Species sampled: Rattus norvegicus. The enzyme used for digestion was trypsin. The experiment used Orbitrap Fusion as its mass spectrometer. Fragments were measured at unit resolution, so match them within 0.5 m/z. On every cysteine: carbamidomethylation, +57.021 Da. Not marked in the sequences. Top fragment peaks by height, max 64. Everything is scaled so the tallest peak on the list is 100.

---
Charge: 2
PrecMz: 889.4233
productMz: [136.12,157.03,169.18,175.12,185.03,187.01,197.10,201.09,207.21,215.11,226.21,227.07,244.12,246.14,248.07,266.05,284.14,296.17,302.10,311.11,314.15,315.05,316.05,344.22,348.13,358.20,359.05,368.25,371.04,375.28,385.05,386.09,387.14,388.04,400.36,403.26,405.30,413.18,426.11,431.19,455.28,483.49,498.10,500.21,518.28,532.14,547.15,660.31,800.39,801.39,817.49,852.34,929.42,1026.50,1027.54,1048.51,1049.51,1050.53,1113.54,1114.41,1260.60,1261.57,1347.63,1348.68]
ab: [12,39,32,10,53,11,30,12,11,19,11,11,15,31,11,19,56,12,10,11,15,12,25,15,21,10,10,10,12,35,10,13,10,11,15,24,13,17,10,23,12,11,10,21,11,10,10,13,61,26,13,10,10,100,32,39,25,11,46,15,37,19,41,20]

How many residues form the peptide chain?
It contains 17 residues.

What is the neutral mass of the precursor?
Taking the proton mass 1.00728 off the m/z and then multiplying by 2 gives 1776.832 Da.

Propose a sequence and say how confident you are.
SPVFSFSPEPGVGDEAR
How sure: 0.99

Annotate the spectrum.
157.03 (a2), 175.12 (y1), 185.03 (b2), 246.14 (y2), 284.14 (b3), 358.20 (y3-NH3), 375.28 (y3), 403.26 (a4), 413.18 (b4-H2O), 431.19 (b4), 500.21 (b5-H2O), 518.28 (b5), 547.15 (y5), 800.39 (y8), 801.39 (y8 M+1), 929.42 (y9), 1026.50 (y10), 1027.54 (y10 M+1), 1113.54 (y11), 1114.41 (y11 M+1), 1260.60 (y12), 1261.57 (y12 M+1), 1347.63 (y13), 1348.68 (y13 M+1)